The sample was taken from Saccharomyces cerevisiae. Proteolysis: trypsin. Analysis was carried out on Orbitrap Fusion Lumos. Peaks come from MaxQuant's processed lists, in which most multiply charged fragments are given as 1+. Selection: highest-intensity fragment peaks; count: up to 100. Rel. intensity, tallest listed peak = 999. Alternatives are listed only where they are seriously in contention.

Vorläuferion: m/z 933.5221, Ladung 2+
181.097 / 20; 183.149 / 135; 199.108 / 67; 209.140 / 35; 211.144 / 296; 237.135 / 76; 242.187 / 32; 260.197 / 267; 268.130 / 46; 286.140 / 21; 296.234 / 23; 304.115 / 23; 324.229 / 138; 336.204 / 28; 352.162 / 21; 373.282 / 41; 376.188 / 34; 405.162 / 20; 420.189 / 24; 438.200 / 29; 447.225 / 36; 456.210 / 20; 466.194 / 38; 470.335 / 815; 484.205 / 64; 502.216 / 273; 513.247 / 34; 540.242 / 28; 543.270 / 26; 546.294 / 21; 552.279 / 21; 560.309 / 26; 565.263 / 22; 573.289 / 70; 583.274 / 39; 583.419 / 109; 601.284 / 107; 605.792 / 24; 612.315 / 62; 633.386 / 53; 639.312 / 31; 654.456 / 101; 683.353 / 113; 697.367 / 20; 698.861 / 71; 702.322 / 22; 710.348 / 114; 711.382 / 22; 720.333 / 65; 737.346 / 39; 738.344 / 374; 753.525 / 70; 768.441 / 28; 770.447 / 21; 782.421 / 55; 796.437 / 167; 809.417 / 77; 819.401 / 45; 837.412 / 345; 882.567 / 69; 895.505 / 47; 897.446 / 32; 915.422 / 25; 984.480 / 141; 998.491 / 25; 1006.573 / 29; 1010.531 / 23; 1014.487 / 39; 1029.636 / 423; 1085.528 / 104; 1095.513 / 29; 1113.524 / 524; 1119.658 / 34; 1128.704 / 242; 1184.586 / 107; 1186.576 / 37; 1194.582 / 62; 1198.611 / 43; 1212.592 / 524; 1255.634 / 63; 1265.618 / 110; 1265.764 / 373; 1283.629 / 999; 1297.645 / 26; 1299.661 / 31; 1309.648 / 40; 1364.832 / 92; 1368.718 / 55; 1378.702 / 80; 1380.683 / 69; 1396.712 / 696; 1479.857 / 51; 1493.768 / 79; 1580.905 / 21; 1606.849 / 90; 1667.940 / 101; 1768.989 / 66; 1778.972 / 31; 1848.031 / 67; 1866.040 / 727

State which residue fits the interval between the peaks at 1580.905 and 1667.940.
The difference is 87.035, which corresponds to serine (S), residue mass 87.032.

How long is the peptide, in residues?
A total of 17 residues.

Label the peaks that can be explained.
181.097: b2-H2O, 183.149: internal LP-CO, 199.108: b2, 209.140: internal VH-CO, 211.144: internal LP, 237.135: internal VH, 242.187: y2-H2O, 260.197: y2, 268.130: b3-H2O, 286.140: b3, 304.115: internal STD, 324.229: internal LPL, 336.204: internal VHV, 352.162: internal DVH, 373.282: y3, 376.188: internal VFE, 405.162: internal TSTD, 447.225: internal FEVA, 470.335: y4, 484.205: b5-H2O, 502.216: b5, 513.247: internal HVFE, 573.289: a6, 583.274: b6-H2O, 583.419: y5, 601.284: b6, 633.386: y11²⁺, 654.456: y6, 698.861: b13²⁺, 710.348: a7, 720.333: b7-H2O, 738.344: b7, 753.525: y7, 809.417: a8, 819.401: b8-H2O, 837.412: b8, 882.567: y8, 984.480: b9, 1029.636: y9, 1085.528: a10, 1095.513: b10-H2O, 1113.524: b10, 1128.704: y10, 1194.582: b11-H2O, 1212.592: b11, 1255.634: a12, 1265.618: b12-H2O, 1265.764: y11, 1283.629: b12, 1364.832: y12, 1368.718: a13, 1378.702: b13-H2O, 1396.712: b13, 1479.857: y13, 1493.768: b14, 1580.905: y14, 1606.849: b15, 1667.940: y15, 1768.989: y16, 1866.040: precursor

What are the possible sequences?
1. PTSTDVHVFEVALPLIK | firm, 99%

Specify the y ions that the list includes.
y2, y3, y4, y5, y6, y7, y8, y9, y10, y11, y12, y13, y14, y15 and y16.

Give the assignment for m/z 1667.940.
The peak at m/z 1667.940 belongs to y15, i.e. the last 15 residues (STDVHVFEVALPLIK), charge 1+.

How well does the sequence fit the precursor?
Using the theoretical m/z of 933.5222, one obtains an error of -0.1 ppm.

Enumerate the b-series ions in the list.
b2, b3, b5, b6, b7, b8, b9, b10, b11, b12, b13, b14 and b15.